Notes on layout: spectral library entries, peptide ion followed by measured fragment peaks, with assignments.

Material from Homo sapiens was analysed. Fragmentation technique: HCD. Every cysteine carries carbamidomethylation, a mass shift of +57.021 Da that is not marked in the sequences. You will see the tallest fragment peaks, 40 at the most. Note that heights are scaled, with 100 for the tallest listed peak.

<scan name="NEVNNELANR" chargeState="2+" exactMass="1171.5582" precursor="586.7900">
<mz>120.082 144.065 171.077 175.121 181.062 185.167 190.286 196.097 199.073 215.779 216.100 226.085 244.095 249.213 267.026 276.137 284.013 289.164 294.954 298.139 318.991 326.135 341.224 343.166 344.162 360.200 453.977 473.288 499.723 602.332 630.292 701.339 716.376 767.600 773.554 813.392 830.419 912.465 929.487 1068.517</mz>
<intensity>3 5 2 6 2 2 2 3 10 2 31 17 69 2 2 3 3 10 17 2 3 5 3 24 3 19 3 27 10 15 5 4 24 3 4 15 100 4 67 14</intensity>
<assignment>"" "" "" "y1" "" "" "" "" "" "" "a2" "b2-H2O" "b2" "" "" "" "" "y2" "" "" "" "b3-NH3" "" "b3" "" "y3" "" "y4" "" "y5" "" "" "y6" "" "" "y7-NH3" "y7" "y8-NH3" "y8" ""</assignment>
</scan>
Confidence: near certain, 99%